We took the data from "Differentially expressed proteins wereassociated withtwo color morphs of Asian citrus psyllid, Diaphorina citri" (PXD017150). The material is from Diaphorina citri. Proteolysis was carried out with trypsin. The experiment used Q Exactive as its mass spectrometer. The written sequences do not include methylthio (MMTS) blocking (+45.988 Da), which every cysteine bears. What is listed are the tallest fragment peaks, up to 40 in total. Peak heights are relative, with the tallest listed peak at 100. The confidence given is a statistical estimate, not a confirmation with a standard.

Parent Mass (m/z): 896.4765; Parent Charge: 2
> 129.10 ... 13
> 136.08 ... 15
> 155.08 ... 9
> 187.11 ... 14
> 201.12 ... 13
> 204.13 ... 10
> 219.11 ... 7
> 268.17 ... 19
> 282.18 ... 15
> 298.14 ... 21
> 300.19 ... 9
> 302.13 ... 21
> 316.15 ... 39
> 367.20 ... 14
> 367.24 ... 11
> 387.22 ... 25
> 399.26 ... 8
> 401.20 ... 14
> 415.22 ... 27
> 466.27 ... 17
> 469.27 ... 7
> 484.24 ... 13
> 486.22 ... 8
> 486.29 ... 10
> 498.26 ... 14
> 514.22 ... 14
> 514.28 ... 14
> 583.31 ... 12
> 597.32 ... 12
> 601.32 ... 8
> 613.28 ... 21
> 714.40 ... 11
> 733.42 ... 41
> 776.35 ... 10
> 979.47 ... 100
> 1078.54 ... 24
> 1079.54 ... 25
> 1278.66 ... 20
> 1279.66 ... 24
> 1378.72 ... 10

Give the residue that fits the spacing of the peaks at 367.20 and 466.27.
With a residue mass of 99.07, valine (V) matches the gap of 99.07.

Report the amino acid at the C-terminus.
Lysine (K)

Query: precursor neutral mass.
The m/z less the proton mass (1.00728), all multiplied by 2, is 1790.938 Da.

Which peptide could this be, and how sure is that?
LSDVVSLVPCPGIVYGK (confident, 99%)

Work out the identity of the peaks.
129.10 -> y1-H2O; 136.08 -> Imm-Y; 155.08 -> int PG; 187.11 -> y2-NH3; 201.12 -> b2; 204.13 -> y2; 268.17 -> int PGI; 282.18 -> int VSL-H2O; 298.14 -> b3-H2O; 300.19 -> int VSL; 302.13 -> int SDV; 316.15 -> b3; 367.20 -> y3; 367.24 -> int PGIV; 387.22 -> a4; 399.26 -> int VVSL; 401.20 -> int SDVV; 415.22 -> b4; 466.27 -> y4; 486.29 -> a5; 514.28 -> b5; 583.31 -> b6-H2O; 601.32 -> b6; 613.28 -> int PCPGIV; 714.40 -> b7; 733.42 -> y7; 979.47 -> y9; 1078.54 -> y10; 1079.54 -> y10+i; 1278.66 -> y12; 1279.66 -> y12+i

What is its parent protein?
Transitional endoplasmic reticulum ATPase-like (LOC113465407, A0A3Q0IHN5), residues 90 to 106.

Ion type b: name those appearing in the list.
b2, b3, b4, b5, b6 and b7.

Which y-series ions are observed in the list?
y2, y3, y4, y7, y9, y10 and y12.

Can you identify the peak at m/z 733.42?
The identity of the m/z 733.42 peak is y7: the last 7 residues (PGIVYGK), charge 1+.